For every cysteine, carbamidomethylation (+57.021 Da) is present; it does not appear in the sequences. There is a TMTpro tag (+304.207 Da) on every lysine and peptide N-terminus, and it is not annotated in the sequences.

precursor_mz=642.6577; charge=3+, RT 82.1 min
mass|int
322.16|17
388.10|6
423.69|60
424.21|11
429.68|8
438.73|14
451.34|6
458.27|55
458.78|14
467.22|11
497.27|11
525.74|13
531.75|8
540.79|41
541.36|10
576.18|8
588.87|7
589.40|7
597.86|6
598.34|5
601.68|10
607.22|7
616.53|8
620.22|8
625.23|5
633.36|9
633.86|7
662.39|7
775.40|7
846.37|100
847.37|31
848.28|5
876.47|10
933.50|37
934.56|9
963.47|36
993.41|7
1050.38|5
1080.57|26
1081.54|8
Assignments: 620.22 [y5]; 846.37 [y7]; 423.69 [y7^2]; 993.41 [y8]; 497.27 [y8^2]; 1050.38 [y9]; 525.74 [y9^2]; 576.18 [y10^2]; 662.39 [b3]; 775.40 [b4]; 876.47 [b5]; 438.73 [b5^2]; 933.50 [b6]; 467.22 [b6^2]; 1080.57 [b7]; 540.79 [b7^2]; 589.40 [b8^2]; 531.75 [b7-H2O^2]; 847.37 [y7+i]; 934.56 [b6+i]; 1081.54 [b7+i]
ID: VEELTGFPECLDGR 90%
Modifications: only the fixed ones; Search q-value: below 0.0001; Precursor neutral mass: 1924.951 Da

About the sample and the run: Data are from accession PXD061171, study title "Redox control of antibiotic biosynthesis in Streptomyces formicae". The sample derives from Streptomyces formicae. Peptides were generated by digestion with trypsin. Mass spectrometer Orbitrap Eclipse, fragmentation CID. Fragment masses are of low resolution, good to about 0.5 m/z.